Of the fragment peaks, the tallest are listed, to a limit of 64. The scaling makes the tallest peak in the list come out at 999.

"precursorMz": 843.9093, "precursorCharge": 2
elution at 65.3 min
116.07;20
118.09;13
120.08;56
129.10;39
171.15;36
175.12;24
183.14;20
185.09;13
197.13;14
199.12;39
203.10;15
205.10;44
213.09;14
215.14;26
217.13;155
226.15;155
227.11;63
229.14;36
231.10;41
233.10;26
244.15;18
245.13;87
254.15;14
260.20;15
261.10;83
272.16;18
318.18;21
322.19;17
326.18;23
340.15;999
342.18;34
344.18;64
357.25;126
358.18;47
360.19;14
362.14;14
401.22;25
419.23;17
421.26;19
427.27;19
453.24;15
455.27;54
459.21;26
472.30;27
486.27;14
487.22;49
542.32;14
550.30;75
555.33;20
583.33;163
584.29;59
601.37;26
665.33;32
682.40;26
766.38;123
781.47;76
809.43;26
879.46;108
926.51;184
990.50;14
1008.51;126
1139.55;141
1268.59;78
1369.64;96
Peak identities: 175.12 = y1 +R | 322.19 = y2 +F | 421.26 = y3 +V | 550.30 = y4 +E | 665.33 = y5 +D | 766.38 = y6 +T | 879.46 = y7 +I | 1008.51 = y8 +E | 1139.55 = y9 +M | 1268.59 = y10 +E | 1369.64 = y11 +T | 205.10 = b2 +FG | 318.18 = b3 +I | 419.23 = b4 +T | 990.50 = y8-H2O | 401.22 = b4-H2O | 254.15 = int(GIT-H2O) | 272.16 = int(GIT) | 362.14 = int(TEM) | 120.08 = immonium F
Potential peptides:
  FGITEMEITDEVFR (99%)
Modified residues: none; Monoisotopic mass: 1685.7971 Da; Error: +4.1 ppm; Explained intensity: 26%; Bonds covered: 12 of 13; Neutral mass: 1685.804 Da

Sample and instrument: Proteolytic enzyme: trypsin. The data come from Q Exactive HF.